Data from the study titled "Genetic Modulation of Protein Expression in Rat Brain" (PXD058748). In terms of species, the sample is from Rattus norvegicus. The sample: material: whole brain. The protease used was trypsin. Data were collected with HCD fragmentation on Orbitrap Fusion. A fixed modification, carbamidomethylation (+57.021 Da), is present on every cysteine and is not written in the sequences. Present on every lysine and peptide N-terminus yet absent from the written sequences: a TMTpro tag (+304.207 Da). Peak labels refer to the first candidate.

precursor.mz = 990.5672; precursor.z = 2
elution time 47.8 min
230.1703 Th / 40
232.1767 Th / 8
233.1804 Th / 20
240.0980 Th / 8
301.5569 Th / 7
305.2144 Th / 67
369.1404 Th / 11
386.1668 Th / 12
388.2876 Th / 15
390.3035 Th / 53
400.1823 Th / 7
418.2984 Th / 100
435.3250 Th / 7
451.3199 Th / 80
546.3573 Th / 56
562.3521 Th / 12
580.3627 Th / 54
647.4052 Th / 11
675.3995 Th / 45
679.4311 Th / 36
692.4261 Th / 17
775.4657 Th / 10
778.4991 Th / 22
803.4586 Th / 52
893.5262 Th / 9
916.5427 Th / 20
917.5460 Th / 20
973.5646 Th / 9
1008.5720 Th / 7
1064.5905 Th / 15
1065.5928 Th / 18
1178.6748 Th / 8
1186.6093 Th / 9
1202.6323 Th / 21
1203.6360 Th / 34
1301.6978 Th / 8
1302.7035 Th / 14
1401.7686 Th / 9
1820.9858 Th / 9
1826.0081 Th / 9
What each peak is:
305.2144  tag ion
386.1668  int QEQ
390.3035  a1
400.1823  int LGND
418.2984  b1
451.3199  y1
546.3573  b2
562.3521  y2-H2O
580.3627  y2
647.4052  a3
675.3995  b3
679.4311  y3
775.4657  a4
778.4991  y4
803.4586  b4
893.5262  y5
916.5427  b5
917.5460  b5 isotope
973.5646  b6
1064.5905  y7
1065.5928  y7 isotope
1202.6323  b8
1301.6978  b9
Peptide call: LQEQLGNDVVEK
Est. probability: 0.99
PTMs: only the fixed ones
Error: +0.7 ppm
Intensity explained: 76%
Cleavages seen: 11 of 11
Source protein: Phosphomannomutase (Pmm2, B5DF46)
Protein positions: 48-59
Species: Rattus norvegicus